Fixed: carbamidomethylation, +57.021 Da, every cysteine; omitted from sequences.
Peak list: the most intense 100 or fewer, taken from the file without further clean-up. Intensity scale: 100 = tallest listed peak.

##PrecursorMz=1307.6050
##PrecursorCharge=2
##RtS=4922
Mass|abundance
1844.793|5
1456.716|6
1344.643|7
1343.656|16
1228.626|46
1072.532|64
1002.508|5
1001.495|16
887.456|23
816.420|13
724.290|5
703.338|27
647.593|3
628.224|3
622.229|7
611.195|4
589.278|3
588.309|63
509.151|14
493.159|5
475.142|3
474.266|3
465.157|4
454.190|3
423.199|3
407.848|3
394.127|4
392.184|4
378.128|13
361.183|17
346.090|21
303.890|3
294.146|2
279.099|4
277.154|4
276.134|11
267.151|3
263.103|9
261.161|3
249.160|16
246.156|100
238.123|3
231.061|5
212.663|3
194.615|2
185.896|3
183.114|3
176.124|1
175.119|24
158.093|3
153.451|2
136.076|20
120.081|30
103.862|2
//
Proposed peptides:
#1 IYDDDFFQNLDGVANALDNIDAR (99%)
Formula: C114H168N30O41
Calculated monoisotopic mass: 2613.1983 Da
Error: -1.1 ppm
Intensity explained: 88%
Cleavages seen: 16 of 22
Organism: Mus musculus
Order not shown by the fragments: I1-Y2, F6-N9, G12-V13
Ions assigned: 246.16 is y2; 1072.53 is y10; 588.31 is y5; 1228.63 is y12; 120.08 is imm(F); 703.34 is y6; 175.12 is y1; 887.46 is y8; 346.09 is int DDD; 136.08 is imm(Y); 361.18 is y3; 1001.50 is y9; 249.16 is a2; 1343.66 is y13; 509.15 is int YDDD; 378.13 is int DDF; 816.42 is y7; 276.13 is int FQ; 263.10 is int DF; 622.23 is b5; 1456.72 is y14; 231.06 is int DD; 493.16 is int DDDF; 394.13 is int YDD; 279.10 is int YD; 277.15 is b2; 392.18 is b3; 423.20 is int FFQ; 474.27 is y4; 158.09 is y1-NH3; 176.12 is y1+i

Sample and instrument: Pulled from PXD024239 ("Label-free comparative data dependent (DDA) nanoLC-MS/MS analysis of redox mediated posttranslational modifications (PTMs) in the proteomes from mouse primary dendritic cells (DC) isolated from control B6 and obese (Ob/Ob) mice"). The specimen is from Mus musculus. The peptides come from proteins digested with trypsin. Acquisition was done on Q Exactive HF.